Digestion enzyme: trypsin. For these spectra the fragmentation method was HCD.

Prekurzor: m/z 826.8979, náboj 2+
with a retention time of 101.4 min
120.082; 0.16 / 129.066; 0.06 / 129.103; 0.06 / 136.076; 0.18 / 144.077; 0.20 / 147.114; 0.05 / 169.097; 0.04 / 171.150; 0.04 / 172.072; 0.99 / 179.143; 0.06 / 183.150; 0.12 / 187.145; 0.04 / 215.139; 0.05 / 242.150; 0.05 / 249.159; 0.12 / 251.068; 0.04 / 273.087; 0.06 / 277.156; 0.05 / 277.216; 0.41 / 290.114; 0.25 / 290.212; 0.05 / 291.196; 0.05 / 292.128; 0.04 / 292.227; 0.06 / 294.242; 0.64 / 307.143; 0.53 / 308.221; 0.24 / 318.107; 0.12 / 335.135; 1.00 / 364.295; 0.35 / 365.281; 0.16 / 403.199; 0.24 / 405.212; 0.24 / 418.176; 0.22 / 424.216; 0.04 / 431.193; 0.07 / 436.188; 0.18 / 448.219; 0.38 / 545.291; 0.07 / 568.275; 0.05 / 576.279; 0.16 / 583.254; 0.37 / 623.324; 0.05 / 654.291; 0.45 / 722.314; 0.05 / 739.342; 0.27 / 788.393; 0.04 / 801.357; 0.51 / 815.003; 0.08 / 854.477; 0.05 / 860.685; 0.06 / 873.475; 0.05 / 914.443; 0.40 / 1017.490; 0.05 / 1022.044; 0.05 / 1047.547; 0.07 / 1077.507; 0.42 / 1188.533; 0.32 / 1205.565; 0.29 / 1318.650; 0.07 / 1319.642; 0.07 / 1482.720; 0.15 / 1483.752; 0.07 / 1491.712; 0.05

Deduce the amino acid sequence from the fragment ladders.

For precursor m/z 826.8979 and charge 2+: neutral mass 1651.781 Da.

y series, C-terminal residue first, counted from water plus a proton (19.018):
y1 147.114: +128.096 = K
y2 307.143: +160.029 = C(+57.02)
y3 436.188: +129.045 = E
y4 583.254: +147.066 = F
y5 654.291: +71.037 = A
y6 801.357: +147.066 = F
y7 914.443: +113.086 = L/I
y8 1077.507: +163.064 = Y
y9 1205.565: +128.058 = Q
y10 1318.650: +113.085 = L/I
MH+ minus the last y ion: 334.14 = unidentified residues

The b series is read from the N-terminus and starts from a proton (1.007):
b(n) 172.072: +171.065 = a gap that could be G + N
b(n) 335.135: +163.063 = Y
b(n) 448.219: +113.084 = L/I
b(n) 576.279: +128.060 = Q
b(n) 739.342: +163.063 = Y

Putting the steps together: <gap 171.065>YLQYLFAFEC(cam)K. This is not a full sequence. Leu and Ile weigh the same, so both are written L.

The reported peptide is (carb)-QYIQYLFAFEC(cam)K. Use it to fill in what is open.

Gap 171.065 -> (carb)-Q (171.064)
Peptide mass: 1651.770 Da (calculated).

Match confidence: high
Peaks accounted for: Imm-F (120.082) | y1-H2O (129.103) | Imm-Y (136.076) | a1 (144.077) | y1 (147.114) | b1 (172.072) | internal IQ (242.150) | internal YI-CO (249.159) | internal YI (277.156) | y2-NH3 (290.114) | internal QY (292.128) | y2 (307.143) | b2-NH3 (318.107) | b2 (335.135) | internal YIQ (405.212) | y3-H2O (418.176) | b3-NH3 (431.193) | y3 (436.188) | b3 (448.219) | internal YIQY (568.275) | b4 (576.279) | y4 (583.254) | y5 (654.291) | b5-NH3 (722.314) | b5 (739.342) | y6 (801.357) | y7 (914.443) | y8 (1077.507) | y9-NH3 (1188.533) | y9 (1205.565) | y10 (1318.650) | y10 M+1 (1319.642)